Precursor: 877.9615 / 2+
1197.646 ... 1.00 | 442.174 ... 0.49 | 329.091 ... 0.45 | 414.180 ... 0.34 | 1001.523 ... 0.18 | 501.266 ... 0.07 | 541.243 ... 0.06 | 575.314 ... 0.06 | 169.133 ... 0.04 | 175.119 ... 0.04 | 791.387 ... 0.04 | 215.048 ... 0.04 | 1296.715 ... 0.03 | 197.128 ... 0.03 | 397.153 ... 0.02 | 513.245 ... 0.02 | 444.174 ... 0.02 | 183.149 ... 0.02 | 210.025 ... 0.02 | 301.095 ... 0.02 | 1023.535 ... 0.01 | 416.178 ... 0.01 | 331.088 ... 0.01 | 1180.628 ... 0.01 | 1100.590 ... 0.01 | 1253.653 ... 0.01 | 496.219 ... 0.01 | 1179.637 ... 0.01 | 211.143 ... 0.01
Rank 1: C[Carbamidomethyl]ANLVPVPITN[Deamidated]ATLDR
ID confidence: 90%
Modifications: carbamidomethylation on C1 and deamidation on N11
Formula: C75H127N21O25S
Calculated monoisotopic mass: 1753.9033 Da
Precursor mass error: +2.9 ppm
Share of listed intensity explained: 83%
Observed mass: 1753.908 Da
Order not shown by the fragments: C1-L4, P8-I9, T10-N11, A12-D15
Fragment ions:
175.119	y(1)
575.314	y(5)
791.387	y(7)
1001.523	y(9)
501.266	y(9)²⁺
1100.590	y(10)
1197.646	y(11)
1296.715	y(12)
1179.637	y(11)-H2O
1180.628	y(11)-NH3
329.091	b(3)-NH3
442.174	b(4)-NH3
541.243	b(5)-NH3
169.133	internal VP-CO
183.149	internal PI-CO
197.128	internal VP
211.143	internal PI

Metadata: Organism: Homo sapiens. Recorded for this sample: material: lung tissue; clinical group: adjacent non-malignant lung tissue; method: nanoLC-MS/MS, Q Exactive Plus, data-dependent, label-free. The technique used to fragment the peptides was HCD.